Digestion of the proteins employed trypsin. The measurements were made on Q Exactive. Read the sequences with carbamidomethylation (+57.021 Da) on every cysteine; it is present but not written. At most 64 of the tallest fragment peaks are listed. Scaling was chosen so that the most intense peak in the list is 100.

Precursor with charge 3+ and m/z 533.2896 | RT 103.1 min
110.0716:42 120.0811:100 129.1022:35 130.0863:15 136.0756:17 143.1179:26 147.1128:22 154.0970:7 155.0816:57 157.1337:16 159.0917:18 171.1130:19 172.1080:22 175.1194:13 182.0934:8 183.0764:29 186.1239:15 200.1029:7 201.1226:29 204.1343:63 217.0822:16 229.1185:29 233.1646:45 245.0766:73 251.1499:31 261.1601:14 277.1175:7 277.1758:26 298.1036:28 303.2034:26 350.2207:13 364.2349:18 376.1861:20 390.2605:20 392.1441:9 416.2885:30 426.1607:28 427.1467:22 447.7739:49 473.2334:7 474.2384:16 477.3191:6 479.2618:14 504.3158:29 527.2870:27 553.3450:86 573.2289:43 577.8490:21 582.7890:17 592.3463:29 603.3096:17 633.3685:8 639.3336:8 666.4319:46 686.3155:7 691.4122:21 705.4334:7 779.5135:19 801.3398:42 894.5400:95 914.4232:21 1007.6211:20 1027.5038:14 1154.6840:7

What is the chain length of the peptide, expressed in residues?
14 amino acid residues.

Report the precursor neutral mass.
Evaluating 3 × (m/z − 1.00728) gives 1596.847 Da.

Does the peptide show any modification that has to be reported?
No, none to report.

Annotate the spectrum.
147.11 y1, 204.13 y2, 303.20 y3, 416.29 y4, 553.35 y5, 277.18 y5^2, 666.43 y6, 779.51 y7, 390.26 y7^2, 894.54 y8, 447.77 y8^2, 1007.62 y9, 504.32 y9^2, 1154.68 y10, 577.85 y10^2, 200.10 b2, 129.10 y1-H2O, 130.09 y1-NH3, 186.12 y2-H2O, 633.37 y11-H2O^2, 182.09 b2-H2O, 183.08 b2-NH3, 298.10 b3-NH3, 426.16 b4-H2O, 427.15 b4-NH3, 573.23 b5-H2O, 686.32 b6-H2O, 801.34 b7-H2O, 914.42 b8-H2O, 1027.50 b9-H2O, 582.79 b10-H2O^2, 639.33 b11-H2O^2, 172.11 a2, 527.29 p-H2O^3, 201.12 int. ID-CO, 217.08 int. DE-CO, 229.12 int. ID, 233.16 int. FI-CO, 245.08 int. DE, 251.15 int. IH, 261.16 int. FI, 277.12 int. EF, 350.22 int. HLV, 364.23 int. LIH, 376.19 int. FID, 392.14 int. DEF, 477.32 int. LIHL, 479.26 int. DLIH, 110.07 immonium H, 120.08 immonium F

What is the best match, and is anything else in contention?
QADEFIDLIHLVGK (99%)

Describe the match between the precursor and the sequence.
Computed m/z 533.2910, giving -2.6 ppm error.

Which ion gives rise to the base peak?
m/z 120.0811 is labelled immonium F, which refers to the immonium ion of phenylalanine.

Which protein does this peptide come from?
NYN domain-containing protein (LMG27198_31260, A0A9W6LT91, Methylocystis echinoides), residues 156 to 169; it is shared, with other genes numbering 1.

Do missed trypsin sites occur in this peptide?
The peptide contains none.